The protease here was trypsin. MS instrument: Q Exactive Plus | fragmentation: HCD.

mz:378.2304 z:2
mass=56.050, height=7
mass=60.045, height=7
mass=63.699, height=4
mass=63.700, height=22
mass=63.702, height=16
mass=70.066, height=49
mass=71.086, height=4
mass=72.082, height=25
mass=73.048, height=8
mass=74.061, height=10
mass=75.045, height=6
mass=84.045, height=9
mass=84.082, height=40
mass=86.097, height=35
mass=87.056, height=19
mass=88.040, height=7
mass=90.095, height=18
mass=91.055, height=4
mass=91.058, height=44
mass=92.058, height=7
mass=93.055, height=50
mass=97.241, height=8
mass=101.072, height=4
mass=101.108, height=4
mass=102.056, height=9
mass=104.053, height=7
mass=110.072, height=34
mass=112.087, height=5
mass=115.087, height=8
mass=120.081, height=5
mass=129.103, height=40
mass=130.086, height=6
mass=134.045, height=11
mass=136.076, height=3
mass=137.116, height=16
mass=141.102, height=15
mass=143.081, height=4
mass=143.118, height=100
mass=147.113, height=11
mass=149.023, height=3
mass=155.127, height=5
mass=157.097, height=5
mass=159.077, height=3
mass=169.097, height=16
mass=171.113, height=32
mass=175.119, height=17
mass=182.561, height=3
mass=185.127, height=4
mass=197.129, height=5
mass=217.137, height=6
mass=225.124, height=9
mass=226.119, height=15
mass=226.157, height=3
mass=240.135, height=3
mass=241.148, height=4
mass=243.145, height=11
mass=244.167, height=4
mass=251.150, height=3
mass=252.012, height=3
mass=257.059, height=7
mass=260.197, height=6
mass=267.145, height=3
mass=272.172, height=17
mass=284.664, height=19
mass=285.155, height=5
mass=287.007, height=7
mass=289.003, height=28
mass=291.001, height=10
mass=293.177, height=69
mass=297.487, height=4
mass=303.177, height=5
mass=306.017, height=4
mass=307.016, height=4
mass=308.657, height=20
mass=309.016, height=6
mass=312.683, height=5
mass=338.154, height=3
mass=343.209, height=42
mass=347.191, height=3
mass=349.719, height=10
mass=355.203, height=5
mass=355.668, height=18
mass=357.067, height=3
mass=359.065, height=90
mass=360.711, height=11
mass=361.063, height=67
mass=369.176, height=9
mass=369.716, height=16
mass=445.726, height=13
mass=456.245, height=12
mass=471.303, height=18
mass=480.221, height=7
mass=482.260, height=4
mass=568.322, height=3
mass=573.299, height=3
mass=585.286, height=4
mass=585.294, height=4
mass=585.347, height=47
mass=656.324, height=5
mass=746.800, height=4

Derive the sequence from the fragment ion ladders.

For precursor m/z 378.2304 and charge 2+: neutral mass 754.446 Da.

y series | from C-terminus | start H2O + H+ (19.018):
y1 175.119: +156.101 = R
y2 272.172: +97.053 = P
y3 343.209: +71.037 = A
y4 471.303: +128.094 = K
y5 585.347: +114.044 = N
Subtracting the last y ion from MH+: 170.11 = a mass that would fit A + V, or G + L/I

b series | from N-terminus | start H+ (1.007):
b2 171.113: +170.106 = a mass that would fit A + V, or G + L/I
b3 285.155: +114.042 = N

That gives {170.106}NKAPR; these steps do not settle the rest.

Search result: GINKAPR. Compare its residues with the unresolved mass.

GI accounts for the 170.106 gap (calc. 170.106).
Its calculated mass is 754.445 Da, and the precursor gives 754.446.

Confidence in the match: firm, 99%
Fragment annotation: 143.118 = a2, 293.177 = y5^2, 70.066 = Imm-P, 585.347 = y5, 343.209 = y3, 84.082 = Imm-K-NH3, 86.097 = Imm-L/I, 171.113 = b2, 284.664 = y5-NH3^2, 87.056 = Imm-N, 471.303 = y4, 272.172 = y2, 175.119 = y1, 369.716 = precursor-NH3^2, 349.719 = y6^2, 285.155 = b3, 112.087 = Imm-R-NH3, 101.108 = Imm-K, 568.322 = y5-NH3, 267.145 = b3-H2O